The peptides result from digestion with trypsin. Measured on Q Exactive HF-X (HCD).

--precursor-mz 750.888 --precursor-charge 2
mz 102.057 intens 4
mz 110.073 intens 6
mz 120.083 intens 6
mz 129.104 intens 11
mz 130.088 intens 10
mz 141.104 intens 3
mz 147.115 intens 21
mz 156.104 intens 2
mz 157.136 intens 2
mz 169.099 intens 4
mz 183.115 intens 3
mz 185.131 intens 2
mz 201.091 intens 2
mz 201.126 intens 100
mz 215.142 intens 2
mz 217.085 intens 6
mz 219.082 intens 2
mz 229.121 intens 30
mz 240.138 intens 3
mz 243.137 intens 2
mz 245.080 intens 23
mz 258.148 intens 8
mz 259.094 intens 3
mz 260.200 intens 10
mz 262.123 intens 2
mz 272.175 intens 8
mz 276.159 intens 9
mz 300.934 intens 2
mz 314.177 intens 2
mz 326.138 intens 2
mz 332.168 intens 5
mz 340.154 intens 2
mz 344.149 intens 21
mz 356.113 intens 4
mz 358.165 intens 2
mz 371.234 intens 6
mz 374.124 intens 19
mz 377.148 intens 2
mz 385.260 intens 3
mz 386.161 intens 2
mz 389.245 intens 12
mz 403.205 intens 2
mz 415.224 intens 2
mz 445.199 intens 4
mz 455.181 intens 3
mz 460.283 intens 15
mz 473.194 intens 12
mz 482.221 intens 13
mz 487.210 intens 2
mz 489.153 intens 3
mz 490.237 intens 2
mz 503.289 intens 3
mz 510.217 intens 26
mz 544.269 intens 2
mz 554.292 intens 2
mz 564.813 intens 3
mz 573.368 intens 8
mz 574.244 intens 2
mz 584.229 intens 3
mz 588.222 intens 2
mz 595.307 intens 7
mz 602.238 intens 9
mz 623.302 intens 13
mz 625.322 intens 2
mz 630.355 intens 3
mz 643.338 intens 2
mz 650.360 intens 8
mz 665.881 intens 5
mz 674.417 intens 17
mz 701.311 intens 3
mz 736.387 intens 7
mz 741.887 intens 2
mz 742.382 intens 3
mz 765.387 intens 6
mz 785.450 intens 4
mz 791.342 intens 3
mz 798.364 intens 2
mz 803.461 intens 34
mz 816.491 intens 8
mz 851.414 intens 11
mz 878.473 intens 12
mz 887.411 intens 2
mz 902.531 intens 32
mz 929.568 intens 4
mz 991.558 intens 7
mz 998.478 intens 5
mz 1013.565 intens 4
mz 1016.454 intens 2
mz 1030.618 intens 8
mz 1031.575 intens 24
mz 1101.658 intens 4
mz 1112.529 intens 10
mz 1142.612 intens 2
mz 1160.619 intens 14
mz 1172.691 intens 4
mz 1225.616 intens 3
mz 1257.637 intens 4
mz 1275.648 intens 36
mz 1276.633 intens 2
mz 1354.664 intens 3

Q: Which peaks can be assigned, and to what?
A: 147.115 -> y1 +K; 276.159 -> y2 +E; 389.245 -> y3 +L; 503.289 -> y4 +N; 650.360 -> y5 +F; 765.387 -> y6 +D; 878.473 -> y7 +L; 991.558 -> y8 +I; 564.813 -> y9++ +H; 510.217 -> b5; 623.302 -> b6 +I; 736.387 -> b7 +L; 851.414 -> b8 +D; 998.478 -> b9 +F; 1112.529 -> b10 +N; 1225.616 -> b11 +L; 1354.664 -> b12 +E; 129.104 -> y1-H2O; 130.088 -> y1-NH3; 258.148 -> y2-H2O; 371.234 -> y3-H2O; 482.221 -> a5; 595.307 -> a6; 741.887 -> parent-H2O++; 262.123 -> int. FGG; 377.148 -> int. DFN; 490.237 -> int. LDFN; 102.057 -> imm(E); 110.073 -> imm(H); 120.083 -> imm(F)

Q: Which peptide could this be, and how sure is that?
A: [-17.0265]-QFGGHILDFNLEK - 99%

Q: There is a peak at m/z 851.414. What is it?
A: The signal at m/z 851.414 is annotated b8: the first 8 residues (QFGGHILD), charge 1+.

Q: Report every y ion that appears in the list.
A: y1, y2, y3, y4, y5, y6, y7, y8 and y9.

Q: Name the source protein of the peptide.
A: Alpha-acetolactate decarboxylase (budA, A0A7Z8CWG5, Carnobacterium divergens), residues 185 to 197.

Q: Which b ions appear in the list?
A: b5, b6, b7, b8, b9, b10, b11 and b12.